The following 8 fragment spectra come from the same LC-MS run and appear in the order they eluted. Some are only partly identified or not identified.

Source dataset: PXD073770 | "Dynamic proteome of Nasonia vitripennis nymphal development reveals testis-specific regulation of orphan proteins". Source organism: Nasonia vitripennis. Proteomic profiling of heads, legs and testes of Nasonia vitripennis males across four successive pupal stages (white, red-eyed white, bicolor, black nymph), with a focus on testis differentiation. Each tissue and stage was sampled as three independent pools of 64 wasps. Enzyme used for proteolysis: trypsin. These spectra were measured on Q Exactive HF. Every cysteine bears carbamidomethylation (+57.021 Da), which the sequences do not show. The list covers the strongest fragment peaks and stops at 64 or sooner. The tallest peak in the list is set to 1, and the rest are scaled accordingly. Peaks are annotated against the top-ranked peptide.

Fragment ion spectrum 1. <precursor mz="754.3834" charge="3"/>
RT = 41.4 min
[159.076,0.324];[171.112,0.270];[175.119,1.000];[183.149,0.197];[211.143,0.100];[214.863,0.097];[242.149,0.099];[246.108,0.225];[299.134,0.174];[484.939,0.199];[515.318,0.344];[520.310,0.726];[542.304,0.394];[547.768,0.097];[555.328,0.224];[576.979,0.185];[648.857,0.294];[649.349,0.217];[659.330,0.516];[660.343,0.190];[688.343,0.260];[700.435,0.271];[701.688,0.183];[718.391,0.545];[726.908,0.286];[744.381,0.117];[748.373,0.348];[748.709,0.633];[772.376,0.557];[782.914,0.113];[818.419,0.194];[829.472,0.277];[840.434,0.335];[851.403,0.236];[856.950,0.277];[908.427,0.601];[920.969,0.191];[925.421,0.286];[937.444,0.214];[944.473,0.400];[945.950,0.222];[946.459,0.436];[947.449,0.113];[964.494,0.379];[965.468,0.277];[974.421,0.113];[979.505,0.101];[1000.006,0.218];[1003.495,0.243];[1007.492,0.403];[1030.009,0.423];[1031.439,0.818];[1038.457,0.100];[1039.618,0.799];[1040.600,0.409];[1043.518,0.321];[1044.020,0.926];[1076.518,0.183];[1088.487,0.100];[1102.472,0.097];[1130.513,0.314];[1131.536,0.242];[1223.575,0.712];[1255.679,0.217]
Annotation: b2 159.08, y1 175.12, b3 246.11, b4-18 299.13, y5 555.33, y11(2+) 648.86, b12(2+) 659.33, y18(3+) 701.69, y6 718.39, y12(2+) 726.91, precursor-18(3+) 748.37, precursor-17(3+) 748.71, b14(2+) 772.38, y13-17(2+) 782.91, y15-17(2+) 920.97, b17-17(2+) 937.44, y8 944.47, b17(2+) 945.95, b17(2+) 13C 946.46, y16-17(2+) 964.49, y17-17(2+) 1000.01, y18-17(2+) 1043.52, b19(2+) 1044.02
Leading candidate: SASASEFERPVRPEYPSPVR - 90%
Precursor mass error: +2.1 ppm
Intensity explained: 43%
Bond coverage: 9 of 19
Residues the ladder does not order: S1-A2, A4-E8, P10-R12, P13-E14, P16-S17, P18-V19

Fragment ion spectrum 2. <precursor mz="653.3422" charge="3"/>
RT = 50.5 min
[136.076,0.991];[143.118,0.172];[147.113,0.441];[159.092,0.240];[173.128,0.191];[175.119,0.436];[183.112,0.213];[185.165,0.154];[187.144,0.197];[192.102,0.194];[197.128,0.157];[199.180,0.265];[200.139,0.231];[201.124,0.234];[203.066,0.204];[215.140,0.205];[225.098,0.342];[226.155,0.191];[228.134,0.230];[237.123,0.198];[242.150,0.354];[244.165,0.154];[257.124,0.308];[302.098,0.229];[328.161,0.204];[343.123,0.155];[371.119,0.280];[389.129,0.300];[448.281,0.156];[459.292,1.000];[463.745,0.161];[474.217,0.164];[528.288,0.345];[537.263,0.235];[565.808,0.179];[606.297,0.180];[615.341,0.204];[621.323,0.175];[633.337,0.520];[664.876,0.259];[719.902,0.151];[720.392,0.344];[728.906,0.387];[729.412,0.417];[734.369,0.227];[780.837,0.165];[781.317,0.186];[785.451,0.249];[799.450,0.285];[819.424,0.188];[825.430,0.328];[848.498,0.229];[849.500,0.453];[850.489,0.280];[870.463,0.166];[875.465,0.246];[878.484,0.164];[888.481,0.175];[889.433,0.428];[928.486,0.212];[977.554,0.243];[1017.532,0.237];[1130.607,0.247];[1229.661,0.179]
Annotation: y1 147.11, b2 203.07, int N[Deamidated]GE 302.10, b4-18 371.12, b4 389.13, y4 459.29, y10(2+) 565.81, y11(2+) 615.34, y12(2+) 664.88, y13-18(2+) 719.90, y13-17(2+) 720.39, y13(2+) 728.91, y13(2+) 13C 729.41, y14(2+) 785.45, y8-18 870.46, y16(2+) 878.48, y8 888.48, y9 1017.53, y10 1130.61, y11 1229.66
Leading candidate: SN[Deamidated]GEIQVVLEDAKDPSKK - 98%
Precursor mass error: +2.2 ppm
Intensity explained: 34%
Bond coverage: 10 of 17
Residues the ladder does not order: S1-N2, G3-E4, D11-D14, P15-K17

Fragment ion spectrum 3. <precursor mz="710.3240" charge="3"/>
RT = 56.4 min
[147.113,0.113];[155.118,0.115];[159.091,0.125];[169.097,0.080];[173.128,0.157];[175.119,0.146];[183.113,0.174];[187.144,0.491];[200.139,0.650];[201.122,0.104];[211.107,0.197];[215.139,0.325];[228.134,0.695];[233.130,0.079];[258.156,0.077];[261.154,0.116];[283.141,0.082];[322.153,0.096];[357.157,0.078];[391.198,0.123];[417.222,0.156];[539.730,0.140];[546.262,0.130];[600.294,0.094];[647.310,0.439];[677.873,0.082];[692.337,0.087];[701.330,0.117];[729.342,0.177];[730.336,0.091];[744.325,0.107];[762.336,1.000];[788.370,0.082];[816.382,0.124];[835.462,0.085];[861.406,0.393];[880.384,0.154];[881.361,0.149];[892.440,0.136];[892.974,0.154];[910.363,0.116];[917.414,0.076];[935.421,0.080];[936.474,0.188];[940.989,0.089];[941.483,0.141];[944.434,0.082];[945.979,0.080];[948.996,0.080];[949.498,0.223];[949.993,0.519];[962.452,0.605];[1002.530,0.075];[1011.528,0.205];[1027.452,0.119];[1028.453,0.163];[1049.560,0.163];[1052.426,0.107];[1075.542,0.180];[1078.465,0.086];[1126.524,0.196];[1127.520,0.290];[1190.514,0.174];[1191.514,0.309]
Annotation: y1 175.12, a2 187.14, b2 215.14, y4 417.22, y5 546.26, b6 600.29, y6 647.31, b7 729.34, y7-18 744.33, y7 762.34, y8 861.41, y9-18 944.43, y9 962.45, b9 1052.43, y10 1075.54
Leading candidate: TLAQGEEYCITVDTENAGR picked at isotope +2 - 98%
Intensity explained: 36%
Bond coverage: 11 of 18
Residues the ladder does not order: T1-L2, A3-E6, Y8-C9, N16-G18

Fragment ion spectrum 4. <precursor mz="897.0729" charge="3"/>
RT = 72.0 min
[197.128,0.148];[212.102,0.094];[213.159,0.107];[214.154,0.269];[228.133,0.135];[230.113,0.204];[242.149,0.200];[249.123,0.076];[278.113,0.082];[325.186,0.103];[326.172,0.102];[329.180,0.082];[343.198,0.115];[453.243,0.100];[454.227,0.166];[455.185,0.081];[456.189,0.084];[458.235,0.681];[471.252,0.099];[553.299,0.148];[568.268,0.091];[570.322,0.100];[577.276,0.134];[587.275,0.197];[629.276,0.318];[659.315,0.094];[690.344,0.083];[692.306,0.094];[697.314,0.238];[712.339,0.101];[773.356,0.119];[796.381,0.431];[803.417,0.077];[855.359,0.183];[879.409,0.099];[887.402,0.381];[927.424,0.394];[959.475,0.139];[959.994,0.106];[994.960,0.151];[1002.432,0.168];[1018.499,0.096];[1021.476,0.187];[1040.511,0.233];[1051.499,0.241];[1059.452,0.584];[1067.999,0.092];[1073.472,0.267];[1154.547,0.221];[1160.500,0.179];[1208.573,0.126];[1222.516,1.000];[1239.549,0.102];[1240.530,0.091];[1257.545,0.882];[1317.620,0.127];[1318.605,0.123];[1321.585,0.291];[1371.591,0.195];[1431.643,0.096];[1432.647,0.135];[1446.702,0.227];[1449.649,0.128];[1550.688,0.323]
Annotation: int NP 212.10, int LN 228.13, int NY 278.11, b4 455.19, y4 458.24, b5 568.27, y5 587.28, y11(2+) 629.28, b11(2+) 659.32, b6 697.31, y6 773.36, b7 796.38, y7 887.40, b8 927.42, b9 1040.51, y9 1073.47, b10 1154.55, y10 1160.50, y11-18 1239.55, y11-17 1240.53, y11 1257.55, b11 1317.62, y12 1371.59, b12 1431.64, b12 13C 1432.65
Leading candidate: TSHELEVMLNYNPSGENWEPGER picked at isotope +1 - 99%
Intensity explained: 46%
Bond coverage: 15 of 22
Residues the ladder does not order: T1-E4, G15-E16, P20-R23

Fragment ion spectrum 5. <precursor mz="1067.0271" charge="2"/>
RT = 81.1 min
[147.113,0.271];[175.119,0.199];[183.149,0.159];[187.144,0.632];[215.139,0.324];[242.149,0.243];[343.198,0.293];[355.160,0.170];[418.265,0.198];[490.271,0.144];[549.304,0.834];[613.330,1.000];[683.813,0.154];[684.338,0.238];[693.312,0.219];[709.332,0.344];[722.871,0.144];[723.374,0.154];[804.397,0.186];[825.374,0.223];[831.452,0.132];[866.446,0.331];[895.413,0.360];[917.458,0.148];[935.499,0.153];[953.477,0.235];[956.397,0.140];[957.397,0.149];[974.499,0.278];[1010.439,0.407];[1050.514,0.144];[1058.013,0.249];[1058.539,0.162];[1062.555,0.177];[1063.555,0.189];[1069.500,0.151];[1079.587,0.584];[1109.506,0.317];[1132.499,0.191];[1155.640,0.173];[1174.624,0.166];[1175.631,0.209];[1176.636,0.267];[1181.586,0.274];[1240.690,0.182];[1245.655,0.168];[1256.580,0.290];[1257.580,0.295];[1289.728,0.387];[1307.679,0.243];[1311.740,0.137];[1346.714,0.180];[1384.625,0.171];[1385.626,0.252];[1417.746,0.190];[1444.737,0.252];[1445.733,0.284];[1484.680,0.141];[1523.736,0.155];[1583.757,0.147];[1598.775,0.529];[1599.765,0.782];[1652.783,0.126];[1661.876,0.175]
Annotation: y1 147.11, y4 418.27, y5 549.30, b8 825.37, y10 1062.56, y10 13C 1063.56, b10 1069.50, y11 1175.63, y11 13C 1176.64, b13 1384.63, b13 13C 1385.63
Leading candidate: ALDSSDVHMIEADVVMGTLK picked at isotope +2 - 75%

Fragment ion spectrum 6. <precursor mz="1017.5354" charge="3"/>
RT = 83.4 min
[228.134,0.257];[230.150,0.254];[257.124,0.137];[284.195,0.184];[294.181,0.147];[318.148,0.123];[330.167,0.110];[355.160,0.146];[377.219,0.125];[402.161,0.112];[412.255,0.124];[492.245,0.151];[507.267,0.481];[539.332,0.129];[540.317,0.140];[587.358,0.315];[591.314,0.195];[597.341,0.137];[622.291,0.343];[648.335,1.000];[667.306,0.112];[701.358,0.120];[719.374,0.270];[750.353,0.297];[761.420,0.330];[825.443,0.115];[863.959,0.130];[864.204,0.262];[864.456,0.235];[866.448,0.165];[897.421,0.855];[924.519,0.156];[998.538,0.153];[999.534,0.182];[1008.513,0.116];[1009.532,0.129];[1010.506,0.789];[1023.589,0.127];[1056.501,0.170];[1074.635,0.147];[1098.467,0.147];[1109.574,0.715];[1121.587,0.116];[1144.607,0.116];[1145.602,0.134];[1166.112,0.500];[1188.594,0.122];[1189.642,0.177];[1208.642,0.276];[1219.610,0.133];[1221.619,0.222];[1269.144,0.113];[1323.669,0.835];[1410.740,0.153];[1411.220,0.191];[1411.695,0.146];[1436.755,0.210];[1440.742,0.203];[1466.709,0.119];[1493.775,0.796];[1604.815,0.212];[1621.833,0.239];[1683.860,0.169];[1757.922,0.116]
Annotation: b2 230.15, y2 294.18, int PQE 355.16, b3 377.22, b4 492.25, b5 591.31, y5 648.34, b6-18 701.36, b6 719.37, y6 761.42, y17(2+) 1009.53, y20(2+) 1166.11, y10 1189.64, y21-17(2+) 1221.62, y12 1440.74, y15 1757.92
Leading candidate: TKFDVQPSEFIFAVNHDSLILPQEFK picked at isotope +1 - 99%
Intensity explained: 26%
Bond coverage: 12 of 25
Residues the ladder does not order: T1-K2, P7-E9, F10-I11, F12-V14, N15-H16, D17-I20, P22-E24, F25-K26

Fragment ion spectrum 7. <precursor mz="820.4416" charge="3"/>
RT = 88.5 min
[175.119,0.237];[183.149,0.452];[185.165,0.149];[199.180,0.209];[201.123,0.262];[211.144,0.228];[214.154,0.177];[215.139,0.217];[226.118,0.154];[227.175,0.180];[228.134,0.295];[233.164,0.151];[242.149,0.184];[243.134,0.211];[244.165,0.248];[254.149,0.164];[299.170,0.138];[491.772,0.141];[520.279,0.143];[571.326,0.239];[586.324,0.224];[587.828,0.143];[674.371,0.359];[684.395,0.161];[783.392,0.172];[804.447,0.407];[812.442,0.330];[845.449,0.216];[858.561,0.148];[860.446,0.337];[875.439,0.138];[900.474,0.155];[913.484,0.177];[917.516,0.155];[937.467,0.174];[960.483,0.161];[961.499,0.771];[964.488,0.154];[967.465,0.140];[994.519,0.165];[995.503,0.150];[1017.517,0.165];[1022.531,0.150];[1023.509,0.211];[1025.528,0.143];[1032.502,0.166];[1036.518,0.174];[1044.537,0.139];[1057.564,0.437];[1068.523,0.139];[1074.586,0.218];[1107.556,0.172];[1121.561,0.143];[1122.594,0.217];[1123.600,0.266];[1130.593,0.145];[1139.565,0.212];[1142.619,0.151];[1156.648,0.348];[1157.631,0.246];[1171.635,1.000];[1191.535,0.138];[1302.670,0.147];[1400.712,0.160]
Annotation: a2 183.15, b2 211.14, b5 571.33, y10(2+) 586.32, y6 674.37, b6 684.40, y7 860.45, y8 961.50, b10 1057.56, y9 1074.59, b11 1156.65, y10 1171.64, y11 1302.67
Leading candidate: IPVFNITQSGVMPITWGEVLEK picked at isotope +1 - 90%
Intensity explained: 34%
Bond coverage: 10 of 21
Residues the ladder does not order: I1-P2, V3-N5, T7-G10, G17-K22

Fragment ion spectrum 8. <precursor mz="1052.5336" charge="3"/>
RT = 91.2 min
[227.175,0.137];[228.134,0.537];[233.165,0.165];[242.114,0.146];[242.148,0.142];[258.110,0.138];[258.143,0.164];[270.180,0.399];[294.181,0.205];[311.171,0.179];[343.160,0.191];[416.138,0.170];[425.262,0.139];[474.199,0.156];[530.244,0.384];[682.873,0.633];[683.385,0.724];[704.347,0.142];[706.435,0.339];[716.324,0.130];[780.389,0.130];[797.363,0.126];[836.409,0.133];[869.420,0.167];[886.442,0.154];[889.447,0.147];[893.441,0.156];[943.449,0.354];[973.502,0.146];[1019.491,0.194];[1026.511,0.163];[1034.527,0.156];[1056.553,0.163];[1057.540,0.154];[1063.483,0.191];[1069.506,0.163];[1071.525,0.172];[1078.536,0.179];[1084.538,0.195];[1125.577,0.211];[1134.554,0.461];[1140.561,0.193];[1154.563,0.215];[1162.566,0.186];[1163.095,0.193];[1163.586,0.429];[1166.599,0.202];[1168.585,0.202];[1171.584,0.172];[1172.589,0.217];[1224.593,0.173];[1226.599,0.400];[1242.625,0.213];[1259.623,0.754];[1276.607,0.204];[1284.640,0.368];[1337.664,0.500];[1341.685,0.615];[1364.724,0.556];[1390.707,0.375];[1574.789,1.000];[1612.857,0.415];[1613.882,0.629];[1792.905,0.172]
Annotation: b2 228.13, int GEA 258.11, y2-18 258.14, b3 343.16, b4 474.20, b6 716.32, b8 886.44, y20(2+) 1078.54, y9 1084.54, y10-17 1154.56, y22(2+) 1163.59, y10 1171.58, y10 13C 1172.59, y11-18 1224.59, y11 1242.63, y24(2+) 1284.64, y12-18 1337.66
Leading candidate: NIDMIELGLGEAQ[Deamidated]VMLALASHLQMVEAEK picked at isotope +1 - 90%
Intensity explained: 24%
Bond coverage: 11 of 28
Residues the ladder does not order: N1-I2, G10-L18, H21-K29